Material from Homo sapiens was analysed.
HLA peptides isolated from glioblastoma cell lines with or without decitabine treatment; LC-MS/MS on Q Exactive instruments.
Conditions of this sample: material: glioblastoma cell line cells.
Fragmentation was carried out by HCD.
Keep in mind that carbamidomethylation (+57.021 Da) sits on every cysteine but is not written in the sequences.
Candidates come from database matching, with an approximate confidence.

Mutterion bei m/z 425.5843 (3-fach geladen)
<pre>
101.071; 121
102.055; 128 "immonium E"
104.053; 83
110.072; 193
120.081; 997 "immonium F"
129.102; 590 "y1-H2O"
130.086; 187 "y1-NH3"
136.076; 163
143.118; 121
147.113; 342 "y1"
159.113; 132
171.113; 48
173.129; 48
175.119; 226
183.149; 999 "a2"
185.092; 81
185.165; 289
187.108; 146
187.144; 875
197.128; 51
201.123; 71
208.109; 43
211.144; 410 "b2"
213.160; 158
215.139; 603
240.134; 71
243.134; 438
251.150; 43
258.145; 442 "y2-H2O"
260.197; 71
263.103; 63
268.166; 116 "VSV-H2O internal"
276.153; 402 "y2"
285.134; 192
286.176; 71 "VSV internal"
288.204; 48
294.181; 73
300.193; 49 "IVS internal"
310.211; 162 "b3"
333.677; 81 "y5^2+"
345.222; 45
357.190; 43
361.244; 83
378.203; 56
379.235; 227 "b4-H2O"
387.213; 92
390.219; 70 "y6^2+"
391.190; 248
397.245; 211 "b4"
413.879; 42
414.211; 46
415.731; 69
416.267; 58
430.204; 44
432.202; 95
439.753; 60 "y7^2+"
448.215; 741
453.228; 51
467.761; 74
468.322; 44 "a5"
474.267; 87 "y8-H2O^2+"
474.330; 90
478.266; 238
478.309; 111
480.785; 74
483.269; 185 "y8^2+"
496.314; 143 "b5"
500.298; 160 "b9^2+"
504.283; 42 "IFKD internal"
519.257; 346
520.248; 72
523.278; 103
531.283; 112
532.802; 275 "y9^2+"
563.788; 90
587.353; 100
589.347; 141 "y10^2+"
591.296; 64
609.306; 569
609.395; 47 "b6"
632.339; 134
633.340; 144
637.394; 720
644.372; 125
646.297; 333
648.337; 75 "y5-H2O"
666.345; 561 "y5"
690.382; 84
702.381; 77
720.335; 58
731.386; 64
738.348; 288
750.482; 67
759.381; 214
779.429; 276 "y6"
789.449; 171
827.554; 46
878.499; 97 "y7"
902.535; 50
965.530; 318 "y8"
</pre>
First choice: PIVSVIFKDEK, secure, 99%
Theoretical neutral mass: 1273.7282 Da; Mass error: +2.3 ppm; Intensity explained: 43%; Organism: Homo sapiens; Residues the ladder does not order: F7-D9